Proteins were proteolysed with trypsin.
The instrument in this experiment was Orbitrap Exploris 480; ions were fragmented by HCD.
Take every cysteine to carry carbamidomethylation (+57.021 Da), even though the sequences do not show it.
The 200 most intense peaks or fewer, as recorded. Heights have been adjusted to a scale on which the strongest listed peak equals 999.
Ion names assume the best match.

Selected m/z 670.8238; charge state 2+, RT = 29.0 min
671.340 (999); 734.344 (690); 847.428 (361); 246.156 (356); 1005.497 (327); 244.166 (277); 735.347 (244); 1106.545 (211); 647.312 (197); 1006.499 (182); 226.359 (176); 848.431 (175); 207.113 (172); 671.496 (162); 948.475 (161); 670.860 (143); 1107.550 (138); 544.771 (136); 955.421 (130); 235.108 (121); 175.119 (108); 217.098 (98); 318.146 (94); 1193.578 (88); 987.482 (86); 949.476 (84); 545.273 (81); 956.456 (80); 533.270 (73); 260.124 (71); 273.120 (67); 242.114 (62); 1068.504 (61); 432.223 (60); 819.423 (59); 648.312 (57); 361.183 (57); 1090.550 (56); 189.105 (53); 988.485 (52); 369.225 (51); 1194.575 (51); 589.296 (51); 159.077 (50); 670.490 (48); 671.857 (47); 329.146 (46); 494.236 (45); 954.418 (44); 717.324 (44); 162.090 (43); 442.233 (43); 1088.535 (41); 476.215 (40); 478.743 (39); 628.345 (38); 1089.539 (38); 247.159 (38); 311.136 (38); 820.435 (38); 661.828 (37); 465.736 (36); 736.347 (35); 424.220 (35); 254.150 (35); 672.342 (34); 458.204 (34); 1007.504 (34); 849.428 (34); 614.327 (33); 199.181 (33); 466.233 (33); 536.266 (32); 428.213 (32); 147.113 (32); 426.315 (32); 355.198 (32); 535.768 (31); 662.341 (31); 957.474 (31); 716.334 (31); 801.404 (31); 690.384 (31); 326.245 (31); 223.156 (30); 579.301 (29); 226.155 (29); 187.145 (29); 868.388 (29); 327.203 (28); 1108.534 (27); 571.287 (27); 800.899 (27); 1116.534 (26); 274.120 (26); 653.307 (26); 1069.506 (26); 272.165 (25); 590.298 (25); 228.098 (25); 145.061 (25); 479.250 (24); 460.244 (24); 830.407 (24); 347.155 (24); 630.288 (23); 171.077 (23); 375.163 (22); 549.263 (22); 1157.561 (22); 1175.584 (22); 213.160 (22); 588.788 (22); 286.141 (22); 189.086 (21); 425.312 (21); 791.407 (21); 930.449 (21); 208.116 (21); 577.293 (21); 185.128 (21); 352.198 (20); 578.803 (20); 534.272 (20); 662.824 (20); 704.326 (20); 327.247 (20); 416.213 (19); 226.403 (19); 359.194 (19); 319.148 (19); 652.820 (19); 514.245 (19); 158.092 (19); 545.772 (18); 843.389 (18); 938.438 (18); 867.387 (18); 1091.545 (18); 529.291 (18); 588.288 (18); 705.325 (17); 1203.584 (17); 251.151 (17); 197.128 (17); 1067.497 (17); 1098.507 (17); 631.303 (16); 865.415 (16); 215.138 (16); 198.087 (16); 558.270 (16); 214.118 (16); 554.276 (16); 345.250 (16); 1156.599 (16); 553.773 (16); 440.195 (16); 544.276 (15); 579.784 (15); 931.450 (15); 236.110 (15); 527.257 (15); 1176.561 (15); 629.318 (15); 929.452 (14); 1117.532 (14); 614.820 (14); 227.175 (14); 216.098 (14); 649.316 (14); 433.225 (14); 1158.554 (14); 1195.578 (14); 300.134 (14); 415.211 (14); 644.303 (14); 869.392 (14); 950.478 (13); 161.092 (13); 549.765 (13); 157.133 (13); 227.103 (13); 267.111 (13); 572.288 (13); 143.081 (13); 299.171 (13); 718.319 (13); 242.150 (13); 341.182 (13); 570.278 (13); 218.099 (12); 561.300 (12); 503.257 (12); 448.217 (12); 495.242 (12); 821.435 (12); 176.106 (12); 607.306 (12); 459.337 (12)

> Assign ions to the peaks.
175.119 y1 +R | 246.156 y2 +A | 361.183 y3 +D | 432.223 y4 +A | 533.270 y5 +T | 647.312 y6 +N | 734.344 y7 +S | 847.428 y8 +L | 424.220 y8 2+ | 948.475 y9 +T | 1005.497 y10 +G | 503.257 y10 2+ | 1106.545 y11 +T | 553.773 y11 2+ | 1193.578 y12 +S | 235.108 b2 +FS | 607.306 b6 | 158.092 y1-NH3 | 630.288 y6-NH3 | 716.334 y7-H2O | 717.324 y7-NH3 | 830.407 y8-NH3 | 415.211 y8-H2O 2+ | 465.736 y9-H2O 2+ | 987.482 y10-H2O | 1088.535 y11-H2O | 544.771 y11-H2O 2+ | 1176.561 y12-NH3 | 588.288 y12-H2O 2+ | 217.098 b2-H2O | 318.146 b3-H2O | 375.163 b4-H2O | 476.215 b5-H2O | 589.296 b6-H2O | 207.113 a2 | 661.828 precursor-H2O 2+ | 159.077 internal TG | 161.092 internal ST-CO | 171.077 internal ST-H2O | 187.145 internal TL-CO | 189.086 internal ST | 197.128 internal TL-H2O | 198.087 internal NT-H2O | 215.138 internal TL | 216.098 internal NT | 242.114 internal TGT-H2O | 260.124 internal TGT | 347.155 internal STGT | 359.194 internal GTLS | 416.213 internal TLSN | 208.116 a2 isotope | 218.099 b2-H2O isotope | 236.110 b2 isotope | 247.159 y2 isotope | 319.148 b3-H2O isotope | 433.225 y4 isotope | 466.233 y9-H2O 2+ isotope | 534.272 y5 isotope | 545.273 y11-H2O 2+ isotope | 545.772 y11-H2O 2+ 2nd isotope | 554.276 y11 2+ isotope | 588.788 y12-H2O 2+ isotope | 590.298 b6-H2O isotope | 648.312 y6 isotope | 649.316 y6 2nd isotope | 735.347 y7 isotope | 736.347 y7 2nd isotope | 848.431 y8 isotope | 849.428 y8 2nd isotope | 949.476 y9 isotope | 950.478 y9 2nd isotope | 988.485 y10-H2O isotope | 1006.499 y10 isotope | 1007.504 y10 2nd isotope | 1089.539 y11-H2O isotope | 1107.550 y11 isotope | 1194.575 y12 isotope | 1195.578 y12 2nd isotope

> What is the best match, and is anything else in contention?
FSTGTLSNTADAR (confidence 0.99)

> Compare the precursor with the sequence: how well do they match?
m/z (calc) = 670.8257; error = -2.8 ppm.

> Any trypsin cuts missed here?
The peptide contains none.

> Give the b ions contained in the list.
b2 and b6.

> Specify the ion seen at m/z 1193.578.
mz=1193.578; ion=y12; description=the last 12 residues (STGTLSNTADAR), charge 1+